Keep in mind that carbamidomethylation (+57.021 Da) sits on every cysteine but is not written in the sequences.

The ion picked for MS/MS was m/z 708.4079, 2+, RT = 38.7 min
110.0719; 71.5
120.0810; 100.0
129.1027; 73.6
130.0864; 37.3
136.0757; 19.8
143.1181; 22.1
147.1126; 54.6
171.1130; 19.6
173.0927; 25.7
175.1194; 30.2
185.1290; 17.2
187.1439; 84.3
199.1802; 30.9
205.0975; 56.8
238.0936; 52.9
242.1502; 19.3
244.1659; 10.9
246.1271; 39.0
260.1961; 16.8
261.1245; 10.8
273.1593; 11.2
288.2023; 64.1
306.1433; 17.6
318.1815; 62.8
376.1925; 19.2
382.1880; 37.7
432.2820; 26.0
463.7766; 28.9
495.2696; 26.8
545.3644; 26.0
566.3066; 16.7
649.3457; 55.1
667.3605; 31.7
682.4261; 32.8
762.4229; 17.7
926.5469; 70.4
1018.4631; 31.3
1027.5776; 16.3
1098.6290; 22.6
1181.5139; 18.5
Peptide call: FGIATPFHIATIK
Assignment confidence: 99%
Elemental formula: C69H106N16O16
Theoretical neutral mass: 1414.7973 Da
Error: +2.8 ppm
Backbone bonds with an ion: 8 of 12
Protein: FACT complex subunit SPT16 (SUPT16H, Q9Y5B9)
Protein positions: 543-555
Species: Homo sapiens
Observed mass: 1414.801 Da
Order taken from the database: F1-G2, A4-T5, P6-F7, A10-T11
Interpreted peaks:
mz,ion
110.0719,imm. H
120.0810,imm. F
129.1027,y1-H2O
130.0864,y1-NH3
143.1181,internal-GI-CO
147.1126,y1
171.1130,internal-GI
173.0927,internal-AT
185.1290,internal-IA
205.0975,b2
242.1502,internal-GIA
260.1961,y2
318.1815,b3
382.1880,internal-PFH
432.2820,y4
463.7766,y8^2+
495.2696,internal-PFHI
545.3644,y5
566.3066,internal-PFHIA
667.3605,internal-PFHIAT
682.4261,y6
926.5469,y8
1098.6290,y10

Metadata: Sample origin: Homo sapiens. Fragmented using HCD.